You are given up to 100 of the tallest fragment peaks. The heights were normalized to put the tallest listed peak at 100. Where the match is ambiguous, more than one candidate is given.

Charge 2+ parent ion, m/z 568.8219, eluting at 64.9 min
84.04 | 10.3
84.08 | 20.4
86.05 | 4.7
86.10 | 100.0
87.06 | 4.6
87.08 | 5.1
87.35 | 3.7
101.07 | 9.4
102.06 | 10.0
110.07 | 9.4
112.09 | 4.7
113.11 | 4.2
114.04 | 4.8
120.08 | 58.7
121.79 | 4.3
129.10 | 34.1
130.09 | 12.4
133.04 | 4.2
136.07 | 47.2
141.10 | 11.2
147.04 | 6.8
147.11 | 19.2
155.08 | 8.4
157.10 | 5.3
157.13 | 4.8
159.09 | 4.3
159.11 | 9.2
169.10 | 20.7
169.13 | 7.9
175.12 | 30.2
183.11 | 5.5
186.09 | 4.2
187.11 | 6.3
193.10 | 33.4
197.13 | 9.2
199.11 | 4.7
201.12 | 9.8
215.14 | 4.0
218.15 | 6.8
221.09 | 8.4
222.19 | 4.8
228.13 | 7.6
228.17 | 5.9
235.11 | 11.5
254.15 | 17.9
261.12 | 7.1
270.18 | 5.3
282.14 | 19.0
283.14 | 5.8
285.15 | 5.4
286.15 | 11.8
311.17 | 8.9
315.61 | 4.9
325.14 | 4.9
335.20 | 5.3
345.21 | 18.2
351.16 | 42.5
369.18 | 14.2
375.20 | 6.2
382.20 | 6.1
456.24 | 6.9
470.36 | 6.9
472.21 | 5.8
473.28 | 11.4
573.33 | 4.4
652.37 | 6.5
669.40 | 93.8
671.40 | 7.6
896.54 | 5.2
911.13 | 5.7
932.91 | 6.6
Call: (-17.03)-QAVSVPVNALR
P(correct): 98%
Chemical formula: C50H85N15O15
Calculated monoisotopic mass: 1135.6350 Da
Precursor error: -5.0 ppm
Backbone bonds with an ion: 5 of 10
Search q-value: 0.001
Protein match: Putative RND efflux system, membrane fusion protein (NITMOv2_0021, A0A0K2G6B4)
Protein's organism: Nitrospira moscoviensis
Order not fixed by the main ion series: Q1-V3, P6-V7, N8-L10
Peaks accounted for: 175.12 is y1, 473.28 is y4, 669.40 is y6, 335.20 is y6(2+), 282.14 is b3, 369.18 is b4, 652.37 is y6-NH3, 351.16 is b4-H2O, 84.04 is a1, 155.08 is a2, 254.15 is a3, 285.15 is internal VNA, 311.17 is internal PVN, 382.20 is internal PVNA, 86.10 is L/I immonium, 87.06 is N immonium, 101.07 is Q immonium, 112.09 is R-NH3 immonium

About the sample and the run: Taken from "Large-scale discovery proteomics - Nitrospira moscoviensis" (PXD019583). Sample organism: Nitrospira moscoviensis. Recorded for this sample: run type: fraction series; strain: M-1; genome: NZ_CP011801.1; material: cells; medium: NOB mineral salts medium with nitrite; setting: membrane bioreactor, steady state; extract: soluble protein fraction, high pH reversed-phase fractionated; fraction: high pH fraction 4. Proteins were subjected to digestion with trypsin. Spectrometer: Q Exactive.